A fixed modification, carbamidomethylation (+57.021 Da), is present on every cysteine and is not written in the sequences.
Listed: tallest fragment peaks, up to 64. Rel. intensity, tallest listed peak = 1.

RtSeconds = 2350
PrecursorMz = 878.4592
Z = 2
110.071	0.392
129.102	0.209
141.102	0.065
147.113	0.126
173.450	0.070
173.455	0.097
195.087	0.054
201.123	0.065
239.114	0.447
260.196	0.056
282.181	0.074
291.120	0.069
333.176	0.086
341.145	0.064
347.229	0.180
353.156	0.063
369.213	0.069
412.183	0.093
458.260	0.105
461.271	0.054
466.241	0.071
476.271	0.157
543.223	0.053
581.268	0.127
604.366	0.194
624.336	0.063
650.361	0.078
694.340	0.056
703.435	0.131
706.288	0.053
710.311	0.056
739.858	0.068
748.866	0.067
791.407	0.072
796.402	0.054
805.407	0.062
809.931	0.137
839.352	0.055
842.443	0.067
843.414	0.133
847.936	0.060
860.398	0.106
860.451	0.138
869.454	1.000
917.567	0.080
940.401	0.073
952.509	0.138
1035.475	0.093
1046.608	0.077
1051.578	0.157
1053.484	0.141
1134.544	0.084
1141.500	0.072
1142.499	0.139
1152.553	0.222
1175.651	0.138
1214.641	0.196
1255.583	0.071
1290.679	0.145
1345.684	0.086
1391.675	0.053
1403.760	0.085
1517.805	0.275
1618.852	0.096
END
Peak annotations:
y1	147.113
y2	260.196
y3	347.229
y4	476.271
y5	604.366
y6	703.435
y8	917.567
y9	1046.608
y10	1175.651
y11	1290.679
y12	1403.760
y13	1517.805
y14	1618.852
y14^2+	809.931
b2	239.114
b3	353.156
b4	466.241
b5	581.268
b6	710.311
b7	839.352
b8	940.401
b9	1053.484
b10	1152.553
b13^2+	748.866
b14^2+	805.407
y1-18	129.102
y4-18	458.260
b9-18	1035.475
b10-18	1134.544
b12-18	1391.675
b13-18^2+	739.858
b14-18^2+	796.402
precursor-18^2+	869.454
SL internal	201.123
Imm-H	110.071
Proposed peptide: HTNLDEETIVKESLK [very high, 99%]
Modifications: none | Monoisotopic mass: 1754.9050 Da | Matched intensity: 68% | Cleavages seen: 14 of 14 | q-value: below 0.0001 | Protein match: ATP-dependent protease subunit HslV (hslV, A0AA86DY32) | Position in protein: 144-158 | Organism: Sulfurospirillum multivorans
Further peaks fit a co-eluting peptide: APNEMYVTQVYKADK [z=2] - y3 333.176, b4 412.183, y4 461.271, b5 543.223, y5 624.336, b6 706.288, y8 952.509, y9 1051.578, y10 1214.641, y11 1345.684

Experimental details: The study covers Sulfurospirillum multivorans and Sulfurospirillum cavolei NBRC 109482. Sample conditions: material: cells; extract: crude extract, short SDS gel cleanup. Protease used: trypsin. How were the spectra acquired? On Orbitrap Fusion, using HCD.